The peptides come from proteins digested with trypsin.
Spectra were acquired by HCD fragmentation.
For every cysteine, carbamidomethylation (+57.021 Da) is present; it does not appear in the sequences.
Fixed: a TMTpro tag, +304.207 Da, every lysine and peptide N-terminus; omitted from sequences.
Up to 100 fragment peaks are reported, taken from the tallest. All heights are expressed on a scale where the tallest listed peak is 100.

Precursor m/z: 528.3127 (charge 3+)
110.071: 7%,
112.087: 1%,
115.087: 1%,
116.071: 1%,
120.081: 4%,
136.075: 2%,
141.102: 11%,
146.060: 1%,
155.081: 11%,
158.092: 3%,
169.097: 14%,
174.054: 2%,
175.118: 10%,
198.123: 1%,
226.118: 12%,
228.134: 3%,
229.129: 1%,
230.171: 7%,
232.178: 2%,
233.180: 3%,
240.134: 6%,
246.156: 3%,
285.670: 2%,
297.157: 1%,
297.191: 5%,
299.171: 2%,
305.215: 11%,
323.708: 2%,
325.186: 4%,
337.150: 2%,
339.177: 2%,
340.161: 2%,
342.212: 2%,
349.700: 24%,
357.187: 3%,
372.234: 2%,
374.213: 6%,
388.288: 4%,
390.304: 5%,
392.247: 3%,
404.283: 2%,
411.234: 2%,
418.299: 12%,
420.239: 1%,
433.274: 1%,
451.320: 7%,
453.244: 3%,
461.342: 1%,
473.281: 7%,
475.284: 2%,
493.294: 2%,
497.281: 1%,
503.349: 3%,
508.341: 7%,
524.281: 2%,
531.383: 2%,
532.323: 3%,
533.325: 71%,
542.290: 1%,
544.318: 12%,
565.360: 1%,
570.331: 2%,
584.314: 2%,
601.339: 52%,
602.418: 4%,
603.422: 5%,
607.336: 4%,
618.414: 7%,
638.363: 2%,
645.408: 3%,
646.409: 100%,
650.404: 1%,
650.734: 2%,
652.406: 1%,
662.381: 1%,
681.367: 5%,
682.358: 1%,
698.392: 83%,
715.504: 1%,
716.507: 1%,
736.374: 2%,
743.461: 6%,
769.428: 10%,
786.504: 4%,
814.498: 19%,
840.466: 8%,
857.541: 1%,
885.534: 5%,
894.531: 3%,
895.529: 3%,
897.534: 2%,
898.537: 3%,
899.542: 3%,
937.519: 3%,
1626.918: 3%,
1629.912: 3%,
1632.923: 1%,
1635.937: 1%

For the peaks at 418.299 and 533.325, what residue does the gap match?
A difference of 115.026 is observed; it matches aspartate (D), residue mass 115.027.

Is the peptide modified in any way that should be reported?
No, none to report.

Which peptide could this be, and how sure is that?
LDLPAAPGAVQAR
Match probability: 99%
Alternatives: none found

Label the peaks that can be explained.
b3: 646.409
y7: 698.392
b2: 533.325
y6: 601.339
y7(2+): 349.700
b5: 814.498
PA internal: 169.097
b1: 418.299
APG internal: 226.118
y5: 544.318
PG internal: 155.081
intact tag: 305.215
PA-CO internal: 141.102
y1: 175.118
y8: 769.428
y9: 840.466
a3: 618.414
y4: 473.281
PAA internal: 240.134
y3: 374.213
b4: 743.461
a1: 390.304
y7-NH3: 681.367
b6: 885.534
PGAV internal: 325.186
a5: 786.504
VQ internal: 228.134
y3-NH3: 357.187
y2: 246.156
PGAVQ internal: 453.244
y10: 937.519
y1-NH3: 158.092
AVQ internal: 299.171
PGAVQA internal: 524.281
y6-NH3: 584.314
AAPG internal: 297.157
y2-NH3: 229.129
imm(R-NH3): 112.087
a6: 857.541

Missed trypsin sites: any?
No missed sites.

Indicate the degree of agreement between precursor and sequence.
Calc. m/z 528.3127, error 0.0 ppm.

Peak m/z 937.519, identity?
m/z 937.519 is identified as y10, representing the last 10 residues (PAAPGAVQAR), charge 1+.

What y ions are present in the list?
y1, y2, y3, y4, y5, y6, y7, y8, y9 and y10.